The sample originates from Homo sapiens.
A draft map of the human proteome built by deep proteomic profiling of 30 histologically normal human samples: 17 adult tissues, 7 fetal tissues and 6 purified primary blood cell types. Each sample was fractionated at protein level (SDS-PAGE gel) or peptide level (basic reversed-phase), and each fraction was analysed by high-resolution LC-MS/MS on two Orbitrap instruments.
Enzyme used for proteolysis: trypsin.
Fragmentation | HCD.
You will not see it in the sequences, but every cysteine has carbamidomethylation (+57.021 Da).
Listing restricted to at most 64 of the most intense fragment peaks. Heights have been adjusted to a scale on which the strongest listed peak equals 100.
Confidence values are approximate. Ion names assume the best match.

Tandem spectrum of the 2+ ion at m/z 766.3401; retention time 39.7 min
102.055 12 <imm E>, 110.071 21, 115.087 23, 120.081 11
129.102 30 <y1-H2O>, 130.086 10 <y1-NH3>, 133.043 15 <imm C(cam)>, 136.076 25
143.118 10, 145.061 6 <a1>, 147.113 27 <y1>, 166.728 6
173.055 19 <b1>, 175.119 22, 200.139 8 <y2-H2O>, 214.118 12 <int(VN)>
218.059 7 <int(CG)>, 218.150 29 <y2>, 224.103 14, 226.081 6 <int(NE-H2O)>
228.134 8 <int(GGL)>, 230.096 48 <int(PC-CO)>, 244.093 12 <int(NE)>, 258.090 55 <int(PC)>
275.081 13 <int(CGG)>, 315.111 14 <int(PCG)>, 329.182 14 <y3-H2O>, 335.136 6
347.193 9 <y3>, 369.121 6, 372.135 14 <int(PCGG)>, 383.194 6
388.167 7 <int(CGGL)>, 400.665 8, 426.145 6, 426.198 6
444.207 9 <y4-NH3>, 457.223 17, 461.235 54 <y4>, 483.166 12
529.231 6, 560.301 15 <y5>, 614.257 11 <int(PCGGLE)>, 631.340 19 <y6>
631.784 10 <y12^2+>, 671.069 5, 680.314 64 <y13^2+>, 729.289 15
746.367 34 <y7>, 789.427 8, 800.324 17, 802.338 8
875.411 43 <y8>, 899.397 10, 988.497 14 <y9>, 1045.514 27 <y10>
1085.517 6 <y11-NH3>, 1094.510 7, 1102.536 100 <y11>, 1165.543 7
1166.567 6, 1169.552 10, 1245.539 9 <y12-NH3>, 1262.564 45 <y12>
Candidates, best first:
  (+43.01)-EPCGGLEDAVNEAK, probability 99%
Elemental formula: C61H98N18O26S
Theoretical neutral mass: 1530.6620 Da
Mass error: +2.4 ppm
Species: Homo sapiens